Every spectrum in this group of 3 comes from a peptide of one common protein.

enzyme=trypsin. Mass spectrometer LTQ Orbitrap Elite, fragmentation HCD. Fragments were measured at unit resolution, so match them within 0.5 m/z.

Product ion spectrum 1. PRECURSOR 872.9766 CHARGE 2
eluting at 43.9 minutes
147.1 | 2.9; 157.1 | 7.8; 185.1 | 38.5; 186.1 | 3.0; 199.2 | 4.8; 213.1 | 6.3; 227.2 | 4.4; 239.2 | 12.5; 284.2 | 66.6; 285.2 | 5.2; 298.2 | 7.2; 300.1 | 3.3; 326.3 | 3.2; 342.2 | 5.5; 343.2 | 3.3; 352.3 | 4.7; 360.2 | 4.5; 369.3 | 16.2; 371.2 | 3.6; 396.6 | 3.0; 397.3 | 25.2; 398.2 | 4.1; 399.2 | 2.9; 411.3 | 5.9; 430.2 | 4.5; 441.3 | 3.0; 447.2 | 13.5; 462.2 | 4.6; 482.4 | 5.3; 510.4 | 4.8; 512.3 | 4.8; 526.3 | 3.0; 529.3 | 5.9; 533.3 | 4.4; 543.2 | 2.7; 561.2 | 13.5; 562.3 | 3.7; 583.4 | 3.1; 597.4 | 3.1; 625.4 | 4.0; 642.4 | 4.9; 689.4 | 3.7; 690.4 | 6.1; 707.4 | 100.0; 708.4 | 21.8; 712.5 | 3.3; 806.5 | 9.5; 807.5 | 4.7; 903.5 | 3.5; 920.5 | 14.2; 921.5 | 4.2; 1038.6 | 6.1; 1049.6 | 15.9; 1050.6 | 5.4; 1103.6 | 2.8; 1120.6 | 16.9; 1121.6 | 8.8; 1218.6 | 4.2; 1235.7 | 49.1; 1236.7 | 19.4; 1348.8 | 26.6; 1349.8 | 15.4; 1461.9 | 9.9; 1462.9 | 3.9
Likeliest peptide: LAVLIDAENVPYSNVK (99%)
Fragment assignments: 707.4 is y6 | 284.2 is b3 | 1235.7 is y11 | 185.1 is b2 | 1348.8 is y12 | 397.3 is b4 | 708.4 is y6 iso1 | 1236.7 is y11 iso1 | 1120.6 is y10 | 369.3 is a4 | 1049.6 is y9 | 1349.8 is y12 iso1 | 920.5 is y8 | 447.2 is y4 | 561.2 is y10^2 | 1461.9 is y13 | 806.5 is y7 | 1121.6 is y10 iso1 | 157.1 is a2 | 1038.6 is b10 | 690.4 is y6-17 | 342.2 is y3-18 | 1050.6 is y9 iso1 | 482.4 is a5 | 510.4 is b5 | 430.2 is y4-17 | 360.2 is y3 | 1218.6 is y11-17 | 398.2 is b4 iso1 | 625.4 is b6 | 1462.9 is y13 iso1 | 689.4 is y6-18 | 903.5 is y8-17 | 597.4 is a6 | 147.1 is y1 | 1103.6 is y10-17

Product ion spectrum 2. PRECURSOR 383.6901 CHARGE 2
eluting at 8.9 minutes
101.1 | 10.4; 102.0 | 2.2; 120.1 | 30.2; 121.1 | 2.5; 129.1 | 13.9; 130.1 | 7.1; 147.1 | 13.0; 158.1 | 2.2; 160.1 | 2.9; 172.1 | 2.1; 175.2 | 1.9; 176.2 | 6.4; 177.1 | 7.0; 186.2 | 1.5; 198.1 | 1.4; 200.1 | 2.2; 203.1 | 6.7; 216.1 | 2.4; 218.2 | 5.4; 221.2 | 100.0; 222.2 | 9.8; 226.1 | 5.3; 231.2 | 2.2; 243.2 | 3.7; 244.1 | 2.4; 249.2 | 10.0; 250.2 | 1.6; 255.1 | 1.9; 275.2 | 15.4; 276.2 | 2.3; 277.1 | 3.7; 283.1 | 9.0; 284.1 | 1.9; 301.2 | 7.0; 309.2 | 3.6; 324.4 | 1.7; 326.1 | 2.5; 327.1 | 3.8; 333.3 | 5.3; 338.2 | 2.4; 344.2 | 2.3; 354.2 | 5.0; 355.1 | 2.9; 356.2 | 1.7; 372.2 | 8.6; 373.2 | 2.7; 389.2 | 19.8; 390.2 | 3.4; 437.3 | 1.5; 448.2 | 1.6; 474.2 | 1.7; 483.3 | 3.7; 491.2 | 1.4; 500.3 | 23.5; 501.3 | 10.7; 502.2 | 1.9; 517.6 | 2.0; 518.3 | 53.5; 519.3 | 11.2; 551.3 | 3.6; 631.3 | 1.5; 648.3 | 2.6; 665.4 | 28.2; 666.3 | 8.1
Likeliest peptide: TFENGAK (99%)
Fragment assignments: 221.2 is a2 | 518.3 is y5 | 120.1 is imm. F | 665.4 is y6 | 500.3 is y5-18 | 389.2 is y4 | 275.2 is y3 | 129.1 is y1-18 | 147.1 is y1 | 519.3 is y5 iso1 | 249.2 is b2 | 372.2 is y4-17 | 666.3 is y6 iso1 | 218.2 is y2 | 390.2 is y4 iso1 | 373.2 is y4-17 iso1 | 648.3 is y6-17 | 200.1 is y2-18 | 231.2 is b2-18

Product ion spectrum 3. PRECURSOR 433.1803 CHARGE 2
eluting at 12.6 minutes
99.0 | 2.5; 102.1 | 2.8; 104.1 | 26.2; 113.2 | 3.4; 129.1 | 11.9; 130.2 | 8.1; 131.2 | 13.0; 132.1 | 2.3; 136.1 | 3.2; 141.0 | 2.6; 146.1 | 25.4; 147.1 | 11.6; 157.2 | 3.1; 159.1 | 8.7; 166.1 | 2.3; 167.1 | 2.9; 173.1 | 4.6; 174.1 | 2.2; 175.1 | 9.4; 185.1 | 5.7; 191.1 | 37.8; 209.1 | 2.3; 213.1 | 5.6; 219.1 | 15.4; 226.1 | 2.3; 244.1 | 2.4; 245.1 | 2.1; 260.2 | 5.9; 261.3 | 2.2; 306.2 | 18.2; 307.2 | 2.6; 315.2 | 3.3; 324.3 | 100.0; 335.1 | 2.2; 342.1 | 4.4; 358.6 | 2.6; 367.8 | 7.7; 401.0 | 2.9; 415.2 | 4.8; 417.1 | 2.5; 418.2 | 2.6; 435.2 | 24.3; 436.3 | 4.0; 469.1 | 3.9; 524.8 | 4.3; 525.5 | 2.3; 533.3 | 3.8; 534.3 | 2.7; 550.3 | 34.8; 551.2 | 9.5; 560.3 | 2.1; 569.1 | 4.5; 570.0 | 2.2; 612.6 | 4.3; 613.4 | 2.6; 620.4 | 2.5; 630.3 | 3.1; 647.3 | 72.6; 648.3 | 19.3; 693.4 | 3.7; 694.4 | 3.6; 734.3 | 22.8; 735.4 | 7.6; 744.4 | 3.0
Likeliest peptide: MSPDEMR (99%)
Fragment assignments: 324.3 is y5^2 | 647.3 is y5 | 191.1 is a2 | 550.3 is y4 | 435.2 is y3 | 734.3 is y6 | 648.3 is y5 iso1 | 306.2 is y2 | 219.1 is b2 | 551.2 is y4 iso1 | 175.1 is y1 | 735.4 is y6 iso1 | 436.3 is y3 iso1 | 533.3 is y4-17 | 630.3 is y5-17 | 157.2 is y1-18 | 418.2 is y3-17 | 560.3 is b5

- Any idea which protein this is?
  HTH OST-type domain-containing protein (Ccel_0707, B8I7S9, Ruminiclostridium cellulolyticum).

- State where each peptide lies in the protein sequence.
  MSPDEMR (1-7), LAVLIDAENVPYSNVK (8-23), TFENGAK (153-159).

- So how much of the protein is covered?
  30 of its 258 residues (12%).